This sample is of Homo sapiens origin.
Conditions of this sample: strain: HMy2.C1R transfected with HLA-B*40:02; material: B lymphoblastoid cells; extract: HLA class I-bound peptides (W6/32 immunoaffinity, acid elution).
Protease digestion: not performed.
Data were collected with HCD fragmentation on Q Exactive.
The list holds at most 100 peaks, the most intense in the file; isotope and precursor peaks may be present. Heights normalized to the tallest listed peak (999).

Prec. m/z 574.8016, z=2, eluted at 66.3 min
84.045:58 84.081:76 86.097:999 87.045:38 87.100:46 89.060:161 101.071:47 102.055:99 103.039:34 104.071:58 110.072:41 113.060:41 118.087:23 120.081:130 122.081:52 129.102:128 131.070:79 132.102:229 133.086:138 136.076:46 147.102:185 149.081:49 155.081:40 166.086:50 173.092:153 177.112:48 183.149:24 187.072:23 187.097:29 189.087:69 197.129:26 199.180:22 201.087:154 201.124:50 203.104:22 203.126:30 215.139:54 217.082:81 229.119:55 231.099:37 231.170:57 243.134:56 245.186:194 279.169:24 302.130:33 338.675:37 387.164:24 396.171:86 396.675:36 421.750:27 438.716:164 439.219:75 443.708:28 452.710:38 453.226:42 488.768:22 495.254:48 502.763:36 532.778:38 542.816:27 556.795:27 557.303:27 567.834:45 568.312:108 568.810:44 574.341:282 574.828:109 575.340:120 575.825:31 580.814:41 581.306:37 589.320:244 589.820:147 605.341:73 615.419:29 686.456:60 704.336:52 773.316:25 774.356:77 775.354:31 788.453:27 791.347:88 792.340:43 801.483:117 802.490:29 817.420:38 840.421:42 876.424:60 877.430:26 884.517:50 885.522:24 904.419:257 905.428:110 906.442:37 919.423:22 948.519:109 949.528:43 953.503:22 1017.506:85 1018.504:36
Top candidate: AEM[Oxidation]DARTILL
Certainty: confident
Not ruled out: none
Monoisotopic mass: 1147.5907 Da
Precursor error: -1.8 ppm
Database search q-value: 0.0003
Protein: Ras GTPase-activating-like protein IQGAP1 (IQGAP1, P46940)
Species: Homo sapiens
Measured neutral mass: 1147.589 Da
Order taken from the database: A1-E2, R6-T7
Fragment annotation: imm E-H2O 84.045, imm L/I 86.097, imm L/I isotope 87.100, imm E 102.055, y1 132.102, a2 173.092, b2 201.087, y2 245.186, b7-H2O^2 387.164, b7^2 396.171, b7^2 isotope 396.675, b8-H2O^2 443.708, b8^2 452.710, y5 615.419, y6 686.456, y7 801.483, y7 isotope 802.490, b8-CH4SO 840.421, a8 876.424, a8 isotope 877.430, y8-CH4SO 884.517, y8-CH4SO isotope 885.522, b8 904.419, b8 isotope 905.428, y8 948.519, y8 isotope 949.528, b9-CH4SO 953.503, b9 1017.506, b9 isotope 1018.504